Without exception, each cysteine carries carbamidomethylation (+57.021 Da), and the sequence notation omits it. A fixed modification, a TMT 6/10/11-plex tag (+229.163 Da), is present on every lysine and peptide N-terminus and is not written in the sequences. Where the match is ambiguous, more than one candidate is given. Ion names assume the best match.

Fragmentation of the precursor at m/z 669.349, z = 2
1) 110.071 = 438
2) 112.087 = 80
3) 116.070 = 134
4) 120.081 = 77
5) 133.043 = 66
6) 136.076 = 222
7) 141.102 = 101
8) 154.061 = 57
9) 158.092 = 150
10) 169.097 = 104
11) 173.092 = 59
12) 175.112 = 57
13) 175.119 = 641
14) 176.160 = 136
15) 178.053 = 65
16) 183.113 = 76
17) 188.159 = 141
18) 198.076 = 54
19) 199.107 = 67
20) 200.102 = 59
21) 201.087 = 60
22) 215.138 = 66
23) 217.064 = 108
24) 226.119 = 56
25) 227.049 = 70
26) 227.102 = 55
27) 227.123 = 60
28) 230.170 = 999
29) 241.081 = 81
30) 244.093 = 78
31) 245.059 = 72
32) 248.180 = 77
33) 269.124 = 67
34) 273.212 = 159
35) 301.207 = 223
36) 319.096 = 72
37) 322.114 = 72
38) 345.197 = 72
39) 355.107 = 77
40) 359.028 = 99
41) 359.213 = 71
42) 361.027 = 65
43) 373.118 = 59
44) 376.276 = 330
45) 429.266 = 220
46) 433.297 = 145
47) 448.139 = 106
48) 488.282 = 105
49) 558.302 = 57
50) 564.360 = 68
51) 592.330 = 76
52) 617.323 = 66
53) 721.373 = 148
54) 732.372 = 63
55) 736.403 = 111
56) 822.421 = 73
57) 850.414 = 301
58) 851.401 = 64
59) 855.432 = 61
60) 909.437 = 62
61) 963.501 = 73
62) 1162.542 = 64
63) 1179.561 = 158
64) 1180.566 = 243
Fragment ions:
ion	m/z
y1 +R	175.119
y4 +IAQ(deam)	488.282
y5 +E	617.323
y7 +YE	909.437
b1 +A	301.207
b2 +Q	429.266
b3 +Y	592.330
b4 +E	721.373
b5 +E	850.414
b6 +I	963.501
y1-NH3	158.092
a1	273.212
a5	822.421
imm. R-NH3	112.087
imm. Y	136.076
whole tag	230.170
Assignment: AQYEEIAQ(deam)R (confidence 98%)
Modified residues: deamidation on Q8
Matched intensity: 44%
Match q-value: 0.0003
Neutral mass: 1336.683 Da
Order not shown by the fragments: A7-Q8

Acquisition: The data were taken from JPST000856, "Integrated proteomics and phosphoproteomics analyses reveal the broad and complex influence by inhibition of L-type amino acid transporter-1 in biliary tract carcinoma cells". The sample under study is from Homo sapiens. For digestion, trypsin was used. The experiment used Q Exactive as its mass spectrometer.